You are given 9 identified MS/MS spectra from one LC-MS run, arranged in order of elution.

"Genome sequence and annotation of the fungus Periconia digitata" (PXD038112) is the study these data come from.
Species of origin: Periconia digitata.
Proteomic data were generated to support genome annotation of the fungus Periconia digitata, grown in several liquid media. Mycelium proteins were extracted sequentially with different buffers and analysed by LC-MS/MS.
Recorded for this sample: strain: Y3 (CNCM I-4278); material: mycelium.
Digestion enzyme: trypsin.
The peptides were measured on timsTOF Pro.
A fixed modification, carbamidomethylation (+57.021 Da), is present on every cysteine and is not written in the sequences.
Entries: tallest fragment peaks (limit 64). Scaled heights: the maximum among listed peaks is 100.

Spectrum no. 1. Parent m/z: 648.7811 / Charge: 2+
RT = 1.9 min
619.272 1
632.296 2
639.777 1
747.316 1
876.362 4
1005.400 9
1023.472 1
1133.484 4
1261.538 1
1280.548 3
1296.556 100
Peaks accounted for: y6+ 632.296, precursor-H2O++ 639.777, y7+ 747.316, y8+ 876.362, y9+ 1005.400
Interpretation: YKEEDEAEAGR (confidence 90%)
Measured neutral mass: 1295.548 Da

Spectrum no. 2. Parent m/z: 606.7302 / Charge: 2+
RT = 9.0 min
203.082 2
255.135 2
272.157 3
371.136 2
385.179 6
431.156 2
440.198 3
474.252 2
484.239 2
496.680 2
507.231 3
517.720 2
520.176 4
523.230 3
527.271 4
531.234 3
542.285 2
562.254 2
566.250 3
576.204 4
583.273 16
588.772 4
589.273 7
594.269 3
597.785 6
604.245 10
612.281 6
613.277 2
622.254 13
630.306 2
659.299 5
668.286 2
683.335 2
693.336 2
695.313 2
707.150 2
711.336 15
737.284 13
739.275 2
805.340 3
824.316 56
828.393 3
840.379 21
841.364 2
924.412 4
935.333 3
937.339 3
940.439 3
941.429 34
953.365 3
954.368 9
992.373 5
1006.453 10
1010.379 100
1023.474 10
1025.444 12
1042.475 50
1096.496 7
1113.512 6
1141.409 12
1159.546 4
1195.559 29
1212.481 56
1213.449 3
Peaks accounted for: b2+ 203.082, b4-H2O+ 371.136, y9-H2O++ 496.680, y4+ 507.231, y5-H2O+ 604.245, y5+ 622.254, y6+ 737.284, y7+ 824.316, y8-H2O+ 935.333, y8+ 953.365, y9-H2O+ 992.373, y9+ 1010.379, y10+ 1141.409
Interpretation: AMGESDDSMNR (confidence 99%)
Measured neutral mass: 1211.446 Da

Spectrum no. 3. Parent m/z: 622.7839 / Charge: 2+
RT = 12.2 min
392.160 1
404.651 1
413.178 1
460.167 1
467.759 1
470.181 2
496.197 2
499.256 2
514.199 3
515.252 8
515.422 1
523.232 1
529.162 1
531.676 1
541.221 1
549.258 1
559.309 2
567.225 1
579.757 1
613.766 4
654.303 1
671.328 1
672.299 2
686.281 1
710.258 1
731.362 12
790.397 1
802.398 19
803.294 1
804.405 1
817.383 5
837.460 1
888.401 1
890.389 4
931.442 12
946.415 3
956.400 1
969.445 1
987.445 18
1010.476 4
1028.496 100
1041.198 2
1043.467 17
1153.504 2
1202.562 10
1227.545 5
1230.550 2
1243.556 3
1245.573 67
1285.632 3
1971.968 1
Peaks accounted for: internal-PEAGD 470.181, b5-H2O+ 496.197, y5+ 559.309, y7+ 731.362, y8+ 802.398, y9+ 931.442, y10-H2O+ 1010.476, y10+ 1028.496
Interpretation: SEPEAGDEAAIR (confidence 90%)
Measured neutral mass: 1243.553 Da

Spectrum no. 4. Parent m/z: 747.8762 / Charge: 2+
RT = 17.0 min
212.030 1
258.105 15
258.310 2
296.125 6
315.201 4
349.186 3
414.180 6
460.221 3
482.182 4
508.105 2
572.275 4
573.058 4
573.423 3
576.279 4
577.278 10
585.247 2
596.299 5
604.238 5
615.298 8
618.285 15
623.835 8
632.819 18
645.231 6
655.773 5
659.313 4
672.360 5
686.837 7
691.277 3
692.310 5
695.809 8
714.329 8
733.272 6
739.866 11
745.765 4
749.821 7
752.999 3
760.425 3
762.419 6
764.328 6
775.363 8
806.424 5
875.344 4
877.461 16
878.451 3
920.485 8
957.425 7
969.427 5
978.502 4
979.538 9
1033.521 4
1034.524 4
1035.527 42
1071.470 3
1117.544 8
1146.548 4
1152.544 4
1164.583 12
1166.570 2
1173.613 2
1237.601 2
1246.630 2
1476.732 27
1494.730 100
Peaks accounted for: b4+ 460.221, b6+ 618.285, y13++ 632.819, y8+ 806.424, y9+ 877.461, y10+ 978.502, y11+ 1035.527, b11+ 1117.544, y12-NH3+ 1146.548, y13-H2O+ 1246.630, precursor+ 1494.730
Interpretation: VMTQGTASEVISSGK (confidence 90%)
Measured neutral mass: 1493.738 Da

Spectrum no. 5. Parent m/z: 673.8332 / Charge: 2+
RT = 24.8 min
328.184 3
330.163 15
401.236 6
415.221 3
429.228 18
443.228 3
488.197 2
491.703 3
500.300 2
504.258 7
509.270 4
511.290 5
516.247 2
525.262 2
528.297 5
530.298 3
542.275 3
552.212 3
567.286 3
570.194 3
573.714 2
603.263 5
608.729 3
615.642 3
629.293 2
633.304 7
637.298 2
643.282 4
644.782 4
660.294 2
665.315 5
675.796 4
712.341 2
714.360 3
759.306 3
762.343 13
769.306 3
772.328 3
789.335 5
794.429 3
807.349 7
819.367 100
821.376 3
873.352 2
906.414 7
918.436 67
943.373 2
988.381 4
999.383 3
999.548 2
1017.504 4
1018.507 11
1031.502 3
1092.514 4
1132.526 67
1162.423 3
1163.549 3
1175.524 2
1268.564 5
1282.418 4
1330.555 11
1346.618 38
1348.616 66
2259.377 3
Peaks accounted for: internal-IDV 328.184, b3+ 330.163, a4+ 401.236, b4+ 429.228, a5+ 500.300, y4+ 504.258, b5+ 528.297, y5+ 633.304, precursor-NH3++ 665.315, b7+ 714.360, y6+ 762.343, y7+ 819.367, y8+ 918.436, y9+ 1017.504, y10+ 1132.526
Interpretation: TIDVVGEEEIDK (confidence 99%)
Measured neutral mass: 1345.652 Da

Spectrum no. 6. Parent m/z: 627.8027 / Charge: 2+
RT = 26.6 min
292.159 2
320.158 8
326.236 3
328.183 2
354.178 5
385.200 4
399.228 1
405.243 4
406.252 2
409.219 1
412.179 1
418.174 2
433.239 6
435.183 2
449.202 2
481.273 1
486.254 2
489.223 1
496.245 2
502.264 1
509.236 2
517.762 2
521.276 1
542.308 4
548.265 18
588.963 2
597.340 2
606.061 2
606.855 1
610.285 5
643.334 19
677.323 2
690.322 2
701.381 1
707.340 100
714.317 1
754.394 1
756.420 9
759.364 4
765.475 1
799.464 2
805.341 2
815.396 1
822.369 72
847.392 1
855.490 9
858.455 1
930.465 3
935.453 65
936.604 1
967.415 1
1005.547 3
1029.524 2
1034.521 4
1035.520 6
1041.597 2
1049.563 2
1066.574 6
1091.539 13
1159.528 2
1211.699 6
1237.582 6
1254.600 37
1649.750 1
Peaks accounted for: a3+ 292.159, b3+ 320.158, internal-VLD 328.183, y6++ 354.178, a4+ 405.243, y3+ 409.219, b4+ 433.239, y4+ 496.245, y9++ 517.762, b5+ 548.265, y5+ 610.285, y6-NH3+ 690.322, y6+ 707.340, b7+ 759.364, y7-NH3+ 805.341, y7+ 822.369, y8+ 935.453, y9+ 1034.521, y10+ 1091.539, precursor+ 1254.600
Interpretation: YGVLDPNSYAR (confidence 99%)
Measured neutral mass: 1253.591 Da

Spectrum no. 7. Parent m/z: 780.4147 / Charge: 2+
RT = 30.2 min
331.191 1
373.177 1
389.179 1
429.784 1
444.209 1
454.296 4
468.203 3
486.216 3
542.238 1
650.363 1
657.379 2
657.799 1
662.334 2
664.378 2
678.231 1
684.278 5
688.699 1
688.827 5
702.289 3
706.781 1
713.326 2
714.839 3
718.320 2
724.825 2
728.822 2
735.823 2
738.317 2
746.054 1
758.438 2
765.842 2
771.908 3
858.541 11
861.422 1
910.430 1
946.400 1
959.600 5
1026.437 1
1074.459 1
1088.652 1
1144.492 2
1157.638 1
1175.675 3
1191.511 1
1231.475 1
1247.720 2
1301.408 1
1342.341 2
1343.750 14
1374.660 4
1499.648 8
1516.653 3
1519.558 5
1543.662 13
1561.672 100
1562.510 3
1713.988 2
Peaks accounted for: y8++ 429.784, y4+ 454.296, b7-H2O+ 684.278, b7+ 702.289, precursor-NH3++ 771.908, y8+ 858.541, y9+ 959.600, y10+ 1088.652, y11-H2O+ 1157.638, y11+ 1175.675, y13+ 1343.750
Interpretation: DTPASETPPPLPPLK (confidence 90%)
Measured neutral mass: 1558.815 Da

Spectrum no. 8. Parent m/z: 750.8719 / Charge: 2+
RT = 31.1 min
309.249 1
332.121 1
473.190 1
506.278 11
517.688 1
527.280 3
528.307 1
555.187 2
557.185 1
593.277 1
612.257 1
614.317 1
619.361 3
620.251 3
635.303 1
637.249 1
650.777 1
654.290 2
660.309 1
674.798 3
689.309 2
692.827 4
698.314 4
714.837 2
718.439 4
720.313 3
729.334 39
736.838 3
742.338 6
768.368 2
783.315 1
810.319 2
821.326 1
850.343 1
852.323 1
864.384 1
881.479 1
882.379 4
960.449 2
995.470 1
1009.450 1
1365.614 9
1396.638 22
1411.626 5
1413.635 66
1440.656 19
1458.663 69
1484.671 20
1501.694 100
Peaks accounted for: b4+ 473.190, y4+ 506.278, y5+ 619.361, b5+ 620.251, y6+ 718.439, b6+ 783.315, b7-H2O+ 864.384, y7+ 881.479, b7+ 882.379, b8+ 995.470
Interpretation: EDLDFYVIPPHR (confidence 90%)
Measured neutral mass: 1499.729 Da

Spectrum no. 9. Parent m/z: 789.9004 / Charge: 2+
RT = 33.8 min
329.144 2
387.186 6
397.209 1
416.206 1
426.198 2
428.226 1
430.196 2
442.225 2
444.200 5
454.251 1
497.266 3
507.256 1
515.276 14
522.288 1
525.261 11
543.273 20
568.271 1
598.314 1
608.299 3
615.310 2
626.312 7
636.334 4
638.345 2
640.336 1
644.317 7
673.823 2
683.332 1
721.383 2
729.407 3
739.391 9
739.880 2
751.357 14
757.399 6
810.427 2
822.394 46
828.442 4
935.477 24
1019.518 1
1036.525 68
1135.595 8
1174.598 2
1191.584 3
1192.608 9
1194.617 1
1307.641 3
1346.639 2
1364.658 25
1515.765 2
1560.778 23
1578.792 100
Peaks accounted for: internal-GDGV 329.144, b4+ 387.186, b5-H2O+ 426.198, b5+ 444.200, a6+ 515.276, y4+ 522.288, b6-H2O+ 525.261, b6+ 543.273, b7-H2O+ 626.312, y5+ 636.334, b7+ 644.317, y13-H2O++ 673.823, a8+ 729.407, b8-H2O+ 739.391, y6+ 751.357, b8+ 757.399, b9-H2O+ 810.427, y7+ 822.394, b9+ 828.442, y8+ 935.477, y9+ 1036.525, y10+ 1135.595, y11-H2O+ 1174.598, y11+ 1192.608, y12+ 1307.641, y13-H2O+ 1346.639, y13+ 1364.658, precursor+ 1578.792
Interpretation: TLGDGVTIADNDFLK (confidence 99%)
Measured neutral mass: 1577.786 Da